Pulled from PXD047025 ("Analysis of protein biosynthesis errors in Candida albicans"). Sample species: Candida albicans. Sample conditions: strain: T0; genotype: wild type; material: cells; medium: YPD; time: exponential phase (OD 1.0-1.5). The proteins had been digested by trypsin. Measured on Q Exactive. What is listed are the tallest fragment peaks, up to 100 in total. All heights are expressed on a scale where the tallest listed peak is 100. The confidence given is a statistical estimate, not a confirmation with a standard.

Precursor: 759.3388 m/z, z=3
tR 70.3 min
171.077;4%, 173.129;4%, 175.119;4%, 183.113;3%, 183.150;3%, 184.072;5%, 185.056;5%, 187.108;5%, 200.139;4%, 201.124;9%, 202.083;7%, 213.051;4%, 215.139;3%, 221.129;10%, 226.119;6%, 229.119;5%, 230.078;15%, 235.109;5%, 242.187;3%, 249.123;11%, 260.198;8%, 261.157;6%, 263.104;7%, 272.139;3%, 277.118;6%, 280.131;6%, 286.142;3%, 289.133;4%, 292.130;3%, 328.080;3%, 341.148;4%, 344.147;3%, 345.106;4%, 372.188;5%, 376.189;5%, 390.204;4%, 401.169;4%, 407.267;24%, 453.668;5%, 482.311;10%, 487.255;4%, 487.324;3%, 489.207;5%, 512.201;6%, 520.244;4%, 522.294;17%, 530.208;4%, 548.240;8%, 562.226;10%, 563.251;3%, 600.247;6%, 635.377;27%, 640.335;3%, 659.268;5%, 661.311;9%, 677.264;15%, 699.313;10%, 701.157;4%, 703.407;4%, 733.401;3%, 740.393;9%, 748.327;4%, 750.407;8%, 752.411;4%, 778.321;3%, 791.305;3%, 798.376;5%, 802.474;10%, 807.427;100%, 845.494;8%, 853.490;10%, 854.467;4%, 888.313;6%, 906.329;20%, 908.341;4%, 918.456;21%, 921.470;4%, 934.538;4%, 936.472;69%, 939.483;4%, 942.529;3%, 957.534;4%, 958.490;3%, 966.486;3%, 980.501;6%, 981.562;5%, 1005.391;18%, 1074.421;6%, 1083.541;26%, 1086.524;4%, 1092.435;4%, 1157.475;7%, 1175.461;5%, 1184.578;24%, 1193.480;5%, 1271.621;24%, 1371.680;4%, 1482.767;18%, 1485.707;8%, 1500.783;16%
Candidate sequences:
1. NDDGTC[+57.0215]KDVSTFEGDLDFLK	confident, 99%
Modifications: carbamidomethylation on C6
Share of listed intensity explained: 62%
Bond coverage: 14 of 19
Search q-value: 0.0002
Protein: Glucan 1,3-beta-glucosidase BGL2 (BGL2, Q5AMT2)
Protein positions: 30-49
Ion assignments: VS internal = 187.11 | DL-CO internal = 201.12 | a(2) = 202.08 | b(2)-NH3 = 213.05 | TF-CO internal = 221.13 | DL internal = 229.12 | b(2) = 230.08 | DF-CO internal = 235.11 | y(2)-H2O = 242.19 | TF internal = 249.12 | y(2) = 260.20 | DF internal = 263.10 | FE internal = 277.12 | GDL internal = 286.14 | C[+57.0215]K internal = 289.13 | b(3)-NH3 = 328.08 | DLD internal = 344.15 | b(3) = 345.11 | LDF internal = 376.19 | GDLD internal = 401.17 | y(3) = 407.27 | b(8)++ = 453.67 | y(4) = 522.29 | y(5) = 635.38 | y(6) = 750.41 | b(7) = 791.31 | y(7) = 807.43 | b(8)-H2O = 888.31 | b(8) = 906.33 | y(8)-H2O = 918.46 | y(8) = 936.47 | b(9) = 1005.39 | b(10)-H2O = 1074.42 | y(9) = 1083.54 | b(10) = 1092.44 | b(11)-H2O = 1175.46 | y(10) = 1184.58 | b(11) = 1193.48 | y(11) = 1271.62 | y(13) = 1485.71